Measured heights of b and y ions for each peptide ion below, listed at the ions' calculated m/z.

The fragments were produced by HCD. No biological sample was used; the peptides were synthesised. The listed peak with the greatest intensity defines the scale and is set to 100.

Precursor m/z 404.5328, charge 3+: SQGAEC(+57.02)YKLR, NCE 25
1. 175.12/4 y1
2. 216.10/15 b2
3. 288.20/5 y2
4. 370.20/8 y5^2
5. 416.30/4 y3
6. 434.72/9 y6^2
7. 470.24/9 y7^2
8. 498.75/100 y8^2
9. 579.36/7 y4
10. 739.39/8 y5
11. 868.43/4 y6

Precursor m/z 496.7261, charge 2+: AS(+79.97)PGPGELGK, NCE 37
1. 147.11/13 y1
2. 204.13/23 y2
3. 239.04/9 b2
4. 300.67/20 y6^2
5. 317.22/22 y3
6. 377.71/12 y8^2
7. 446.26/4 y4
8. 503.28/11 y5
9. 600.34/53 y6
10. 657.36/100 y7
11. 754.41/15 y8

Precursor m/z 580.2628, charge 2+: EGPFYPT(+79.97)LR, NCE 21
1. 175.12/3 y1
2. 187.07/1 b2
3. 288.20/5 y2
4. 365.17/1 y5^2
5. 431.19/4 b4
6. 469.22/3 y3
7. 487.23/40 y7^2
8. 515.74/5 y8^2
9. 566.27/100 y4
10. 594.26/21 b5
11. 729.33/24 y5
12. 876.40/6 y6
13. 973.45/2 y7

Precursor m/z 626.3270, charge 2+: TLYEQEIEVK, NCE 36
1. 147.11/30 y1
2. 215.14/100 b2
3. 246.18/53 y2
4. 375.22/37 y3
5. 378.20/7 b3
6. 488.31/44 y4
7. 507.24/2 b4
8. 617.35/29 y5
9. 635.30/11 b5
10. 745.41/49 y6
11. 764.35/4 b6
12. 874.45/59 y7
13. 1037.52/85 y8
14. 1150.60/2 y9

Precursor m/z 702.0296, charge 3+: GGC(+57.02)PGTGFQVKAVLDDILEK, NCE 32
1. 115.05/11 b2
2. 147.11/6 y1
3. 275.08/49 b3
4. 276.16/10 y2
5. 389.24/10 y3
6. 502.32/8 y4
7. 530.20/1 b6
8. 572.33/2 y10^2
9. 617.35/7 y5
10. 732.38/5 y6
11. 759.43/2 y13^2
12. 787.94/8 y14^2
13. 838.47/6 y15^2
14. 845.46/9 y7
15. 866.98/14 y16^2
16. 915.50/100 y17^2
17. 944.53/6 y8
18. 1015.57/10 y9
19. 1143.66/6 y10
20. 1242.73/3 y11

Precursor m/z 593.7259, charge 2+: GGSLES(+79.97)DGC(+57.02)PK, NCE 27
1. 115.05/4 b2
2. 147.11/25 y1
3. 202.08/50 b3
4. 244.17/100 y2
5. 315.17/21 b4
6. 404.20/9 y3
7. 436.65/14 y7^2
8. 444.21/38 b5
9. 461.22/40 y4
10. 493.19/54 y8^2
11. 536.70/22 y9^2
12. 576.24/35 y5
13. 743.24/88 y6
14. 872.29/68 y7
15. 985.37/18 y8

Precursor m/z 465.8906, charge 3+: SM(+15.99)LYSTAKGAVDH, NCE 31
1. 156.08/100 y1
2. 235.07/53 b2
3. 249.62/1 y5^2
4. 271.10/22 y2
5. 313.67/9 y6^2
6. 348.16/10 b3
7. 349.19/4 y7^2
8. 370.17/10 y3
9. 399.71/10 y8^2
10. 441.21/5 y4
11. 443.22/43 y9^2
12. 498.23/53 y5
13. 524.76/62 y10^2
14. 563.28/3 b11^2
15. 581.30/75 y11^2
16. 626.33/18 y6
17. 654.82/4 y12^2
18. 697.36/12 y7
19. 798.41/10 y8
20. 885.44/26 y9
21. 1048.51/5 y10

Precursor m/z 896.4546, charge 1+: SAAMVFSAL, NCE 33
1. 132.10/3 y1
2. 159.08/15 b2
3. 203.14/8 y2
4. 230.11/100 b3
5. 290.17/4 y3
6. 361.15/58 b4
7. 437.24/4 y4
8. 460.22/20 b5
9. 607.29/2 b6

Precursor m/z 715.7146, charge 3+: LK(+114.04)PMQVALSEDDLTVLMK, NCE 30
1. 147.11/34 y1
2. 278.15/23 y2
3. 356.23/25 b2
4. 356.69/36 b5^2
5. 391.24/39 y3
6. 406.23/66 b6^2
7. 441.75/28 b7^2
8. 490.31/23 y4
9. 541.80/9 b9^2
10. 584.32/17 b4
11. 591.35/27 y5
12. 704.44/15 y6
13. 712.38/82 b5
14. 811.45/48 b6
15. 819.46/22 y7
16. 882.49/77 b7
17. 934.49/59 y8
18. 995.57/14 b8
19. 1016.53/10 y17^2
20. 1063.53/46 y9
21. 1150.57/100 y10
22. 1263.65/32 y11
23. 1334.69/11 y12

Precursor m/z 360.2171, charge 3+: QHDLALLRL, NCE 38
1. 132.10/2 y1
2. 266.12/14 b2
3. 288.20/66 y2
4. 381.15/30 b3
5. 401.29/100 y3
6. 494.24/7 b4
7. 514.37/36 y4
8. 565.27/2 b5
9. 585.41/8 y5